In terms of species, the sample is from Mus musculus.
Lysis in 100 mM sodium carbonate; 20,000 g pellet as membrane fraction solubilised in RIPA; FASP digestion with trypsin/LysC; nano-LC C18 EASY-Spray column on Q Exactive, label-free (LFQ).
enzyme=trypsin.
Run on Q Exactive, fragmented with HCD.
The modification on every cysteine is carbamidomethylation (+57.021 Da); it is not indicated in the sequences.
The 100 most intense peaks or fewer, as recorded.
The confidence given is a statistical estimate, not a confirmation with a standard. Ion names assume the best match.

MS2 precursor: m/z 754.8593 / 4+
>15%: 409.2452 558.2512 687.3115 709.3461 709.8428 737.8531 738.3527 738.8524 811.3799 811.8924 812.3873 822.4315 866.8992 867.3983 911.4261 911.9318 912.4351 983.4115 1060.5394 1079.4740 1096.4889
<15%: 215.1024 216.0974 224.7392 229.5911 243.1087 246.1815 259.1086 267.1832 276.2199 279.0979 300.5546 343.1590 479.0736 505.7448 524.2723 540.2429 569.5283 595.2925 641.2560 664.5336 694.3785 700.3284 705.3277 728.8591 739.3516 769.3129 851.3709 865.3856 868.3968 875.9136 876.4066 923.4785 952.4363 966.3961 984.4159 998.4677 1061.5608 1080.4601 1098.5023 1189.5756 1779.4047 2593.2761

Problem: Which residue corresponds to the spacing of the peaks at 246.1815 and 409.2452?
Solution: Peak-to-peak difference 163.0637; matches tyrosine (Y), residue mass 163.0633.

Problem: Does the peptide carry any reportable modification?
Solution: None to report.

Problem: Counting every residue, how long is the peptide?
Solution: Peptide length = 26 residues.

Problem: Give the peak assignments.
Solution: y2 +VK 246.1815, y3 +Y 409.2452, y4 +D 524.2723, y6 +AV 694.3785, y7 +Q 822.4315, y8 +T 923.4785, y9 +H 1060.5394, y10 +E 1189.5756, y10²⁺ 595.2925, y12²⁺ +PM 709.3461, y13²⁺ +G 737.8531, y14²⁺ +F 811.3799, y15²⁺ +E 875.9136, y16²⁺ +A 911.4261, b2 +DV 215.1024, b3 +Q 343.1590, b5 +NT 558.2512, b6 +F 705.3277, b8 +YD 983.4115, b9 +I 1096.4889, y12-H2O²⁺ 700.3284, y13-H2O²⁺ 728.8591, y15-H2O²⁺ 866.8992, y17-NH3²⁺ 952.4363, b5-H2O 540.2429, b6-H2O 687.3115, b7-NH3 851.3709, b8-NH3 966.3961, b9-NH3 1079.4740, NT internal 216.0974, QN internal 243.1087, YD internal 279.0979, y12²⁺+i 709.8428, y13²⁺+i 738.3527, y13²⁺+2i 738.8524, y13²⁺+3i 739.3516, y15-H2O²⁺+i 867.3983, y16²⁺+i 911.9318, y16²⁺+2i 912.4351, b8+i 984.4159

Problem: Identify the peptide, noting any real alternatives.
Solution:
#1 DVQNTFYDIVAEFGPMEHTQAVDYVK, probability 99%

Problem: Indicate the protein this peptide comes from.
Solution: NADPH--cytochrome P450 reductase (Por, P37040), residues 639 to 664.

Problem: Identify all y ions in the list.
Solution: y2, y3, y4, y6, y7, y8, y9, y10, y12, y13, y14, y15 and y16.

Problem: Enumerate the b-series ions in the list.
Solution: b2, b3, b5, b6, b8 and b9.